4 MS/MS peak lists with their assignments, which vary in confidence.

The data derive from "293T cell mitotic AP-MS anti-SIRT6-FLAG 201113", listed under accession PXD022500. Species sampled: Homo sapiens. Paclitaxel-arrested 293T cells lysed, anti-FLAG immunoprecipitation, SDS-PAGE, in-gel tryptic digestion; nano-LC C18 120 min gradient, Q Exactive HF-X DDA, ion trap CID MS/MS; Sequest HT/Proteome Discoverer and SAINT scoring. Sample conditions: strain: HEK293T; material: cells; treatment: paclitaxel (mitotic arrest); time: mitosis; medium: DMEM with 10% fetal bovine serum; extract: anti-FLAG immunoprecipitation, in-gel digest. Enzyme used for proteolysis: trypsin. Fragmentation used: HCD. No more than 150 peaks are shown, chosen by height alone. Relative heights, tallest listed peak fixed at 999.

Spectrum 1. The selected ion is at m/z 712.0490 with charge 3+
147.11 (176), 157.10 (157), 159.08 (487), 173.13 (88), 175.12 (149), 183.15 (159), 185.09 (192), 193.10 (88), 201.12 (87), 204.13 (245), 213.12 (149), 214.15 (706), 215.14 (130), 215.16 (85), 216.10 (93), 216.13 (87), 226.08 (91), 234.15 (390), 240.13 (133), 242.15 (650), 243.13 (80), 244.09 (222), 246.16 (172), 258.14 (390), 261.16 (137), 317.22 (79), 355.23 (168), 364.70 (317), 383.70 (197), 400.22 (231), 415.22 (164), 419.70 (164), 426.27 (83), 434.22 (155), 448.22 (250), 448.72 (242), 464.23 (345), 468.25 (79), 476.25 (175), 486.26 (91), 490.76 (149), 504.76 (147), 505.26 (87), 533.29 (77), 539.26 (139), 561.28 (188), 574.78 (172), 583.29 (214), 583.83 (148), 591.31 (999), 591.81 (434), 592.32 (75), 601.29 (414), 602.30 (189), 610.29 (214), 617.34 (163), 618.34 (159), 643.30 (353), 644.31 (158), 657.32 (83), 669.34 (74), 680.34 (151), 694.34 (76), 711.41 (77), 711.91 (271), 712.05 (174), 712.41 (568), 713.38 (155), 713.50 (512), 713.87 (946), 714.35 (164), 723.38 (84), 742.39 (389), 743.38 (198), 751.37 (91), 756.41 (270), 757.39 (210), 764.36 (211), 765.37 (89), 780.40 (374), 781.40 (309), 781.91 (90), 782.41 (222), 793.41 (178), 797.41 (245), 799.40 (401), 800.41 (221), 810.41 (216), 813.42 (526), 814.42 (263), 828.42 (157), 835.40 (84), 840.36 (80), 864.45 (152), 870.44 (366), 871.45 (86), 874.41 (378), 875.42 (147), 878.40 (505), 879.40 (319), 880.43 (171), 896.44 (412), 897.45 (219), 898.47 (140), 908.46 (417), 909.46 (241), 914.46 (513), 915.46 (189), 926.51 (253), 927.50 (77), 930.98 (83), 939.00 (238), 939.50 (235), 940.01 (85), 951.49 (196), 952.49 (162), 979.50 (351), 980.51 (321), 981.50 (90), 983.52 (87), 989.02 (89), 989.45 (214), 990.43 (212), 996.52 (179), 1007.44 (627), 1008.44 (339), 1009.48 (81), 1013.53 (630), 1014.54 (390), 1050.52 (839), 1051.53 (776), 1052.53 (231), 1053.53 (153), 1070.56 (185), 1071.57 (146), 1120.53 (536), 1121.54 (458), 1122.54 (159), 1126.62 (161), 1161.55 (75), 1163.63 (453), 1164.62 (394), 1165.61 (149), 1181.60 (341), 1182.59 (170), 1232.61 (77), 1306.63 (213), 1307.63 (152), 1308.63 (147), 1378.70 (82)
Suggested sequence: SAVADKH(+57.02)ELLSLASSNHLGK
How sure: 0.35
Lower-ranked matches: SAVADK(+57.02)HELLSLASSNHLGK, 0.25; SAVAD(+57.02)KHELLSLASSNHLGK, 0.10; anything else, 0.30
These differ only in where the modification sits.
Peaks accounted for (first sequence):
147.11 → y1
204.13 → y2
317.22 → y3
742.39 → y7
813.42 → y8
926.51 → y9
1013.53 → y10
1126.62 → y11
939.00 → y17++
159.08 → b2
258.14 → b3
383.70 → b7++
448.22 → b8++
504.76 → b9++
996.52 → y10-NH3
240.13 → b3-H2O
878.40 → b8-NH3
712.05 → parent+++
448.72 → b8++ 13C
505.26 → b9++ 13C
814.42 → y8 13C
879.40 → b8-NH3 13C
927.50 → y9 13C
939.50 → y17++ 13C
940.01 → y17++ 13C2
1014.54 → y10 13C

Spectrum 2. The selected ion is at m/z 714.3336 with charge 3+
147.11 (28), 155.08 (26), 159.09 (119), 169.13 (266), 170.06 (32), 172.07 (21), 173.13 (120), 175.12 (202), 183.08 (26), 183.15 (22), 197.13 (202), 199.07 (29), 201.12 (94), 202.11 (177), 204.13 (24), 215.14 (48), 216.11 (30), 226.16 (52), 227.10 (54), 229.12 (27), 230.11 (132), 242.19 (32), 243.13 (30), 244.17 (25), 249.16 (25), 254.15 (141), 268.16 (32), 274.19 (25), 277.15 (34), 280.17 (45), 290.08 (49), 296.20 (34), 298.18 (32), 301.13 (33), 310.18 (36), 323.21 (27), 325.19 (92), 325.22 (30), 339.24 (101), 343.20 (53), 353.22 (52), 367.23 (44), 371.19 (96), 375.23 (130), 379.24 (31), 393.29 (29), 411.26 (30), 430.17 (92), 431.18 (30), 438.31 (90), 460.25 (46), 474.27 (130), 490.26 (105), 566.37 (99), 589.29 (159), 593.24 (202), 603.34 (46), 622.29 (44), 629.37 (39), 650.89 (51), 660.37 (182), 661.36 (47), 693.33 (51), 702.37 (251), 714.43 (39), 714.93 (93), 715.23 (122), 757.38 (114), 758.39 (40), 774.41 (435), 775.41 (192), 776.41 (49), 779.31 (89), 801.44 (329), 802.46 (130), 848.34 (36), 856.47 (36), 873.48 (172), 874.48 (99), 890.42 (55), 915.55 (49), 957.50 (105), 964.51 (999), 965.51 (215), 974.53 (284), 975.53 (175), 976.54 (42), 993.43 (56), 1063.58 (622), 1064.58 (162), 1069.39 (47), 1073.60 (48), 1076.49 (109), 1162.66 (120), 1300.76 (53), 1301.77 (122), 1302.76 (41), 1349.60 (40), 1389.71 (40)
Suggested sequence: (+57.02)-WGEYWC(+57.02)EVTVNGLDTVR
How sure: 0.75
Lower-ranked matches: anything else, 0.25
Peaks accounted for:
175.12 → y1
274.19 → y2
375.23 → y3
490.26 → y4
603.34 → y5
660.37 → y6
774.41 → y7
873.48 → y8
974.53 → y9
1073.60 → y10
301.13 → b2
430.17 → b3
593.24 → b4
779.31 → b5
757.38 → y7-NH3
957.50 → y9-NH3
216.11 → a1
159.09 → immonium W
431.18 → b3 13C
758.39 → y7-NH3 13C
775.41 → y7 13C
776.41 → y7 13C2
975.53 → y9 13C
976.54 → y9 13C2

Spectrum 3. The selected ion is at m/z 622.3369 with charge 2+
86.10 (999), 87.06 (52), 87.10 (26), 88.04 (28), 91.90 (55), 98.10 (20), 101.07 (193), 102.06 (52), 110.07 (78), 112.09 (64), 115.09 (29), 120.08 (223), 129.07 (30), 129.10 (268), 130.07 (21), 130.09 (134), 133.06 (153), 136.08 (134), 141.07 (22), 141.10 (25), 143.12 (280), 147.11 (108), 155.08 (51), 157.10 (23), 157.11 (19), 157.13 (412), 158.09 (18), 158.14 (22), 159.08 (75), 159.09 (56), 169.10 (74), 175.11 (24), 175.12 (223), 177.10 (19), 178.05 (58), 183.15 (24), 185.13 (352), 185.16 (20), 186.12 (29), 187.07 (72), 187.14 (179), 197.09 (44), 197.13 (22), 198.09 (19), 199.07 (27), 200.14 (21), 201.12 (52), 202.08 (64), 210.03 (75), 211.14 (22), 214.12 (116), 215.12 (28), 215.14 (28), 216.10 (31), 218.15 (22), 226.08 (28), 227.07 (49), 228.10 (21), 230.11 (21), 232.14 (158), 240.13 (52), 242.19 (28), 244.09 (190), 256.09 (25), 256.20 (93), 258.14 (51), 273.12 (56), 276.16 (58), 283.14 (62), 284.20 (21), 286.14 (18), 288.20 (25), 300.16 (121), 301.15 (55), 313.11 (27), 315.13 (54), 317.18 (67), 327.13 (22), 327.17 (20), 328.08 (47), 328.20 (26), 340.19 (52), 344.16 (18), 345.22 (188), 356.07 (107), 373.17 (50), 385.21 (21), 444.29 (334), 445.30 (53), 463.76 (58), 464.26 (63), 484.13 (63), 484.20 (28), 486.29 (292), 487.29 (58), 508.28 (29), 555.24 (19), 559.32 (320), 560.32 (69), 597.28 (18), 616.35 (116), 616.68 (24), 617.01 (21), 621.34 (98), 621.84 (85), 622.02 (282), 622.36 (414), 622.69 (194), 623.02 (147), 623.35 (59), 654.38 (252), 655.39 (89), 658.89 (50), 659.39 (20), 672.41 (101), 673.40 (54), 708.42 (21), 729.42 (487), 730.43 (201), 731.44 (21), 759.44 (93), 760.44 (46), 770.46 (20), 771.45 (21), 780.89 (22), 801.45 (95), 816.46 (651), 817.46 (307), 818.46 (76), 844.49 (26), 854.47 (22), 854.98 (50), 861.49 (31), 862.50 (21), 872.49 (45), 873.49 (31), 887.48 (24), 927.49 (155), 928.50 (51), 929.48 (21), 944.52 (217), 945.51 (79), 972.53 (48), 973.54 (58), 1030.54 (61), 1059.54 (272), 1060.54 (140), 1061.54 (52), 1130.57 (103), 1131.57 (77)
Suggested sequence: not identified

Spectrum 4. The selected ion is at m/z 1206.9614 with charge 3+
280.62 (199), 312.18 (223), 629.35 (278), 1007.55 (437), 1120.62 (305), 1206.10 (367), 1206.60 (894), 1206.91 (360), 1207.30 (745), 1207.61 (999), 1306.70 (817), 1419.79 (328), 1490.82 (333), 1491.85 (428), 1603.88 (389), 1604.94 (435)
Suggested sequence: KDTLTEEETQFYISETVLAIDAIHQLGFIHR selected as M+1
How sure: 0.90
Calculated mass: 3616.8413 Da
From protein: Serine/threonine-protein kinase 38-like (STK38L, Q9Y2H1)
Peaks accounted for:
312.18 → y2
629.35 → y5
1007.55 → y8
1120.62 → y9
1306.70 → y11
1419.79 → y12
1490.82 → y13
1603.88 → y14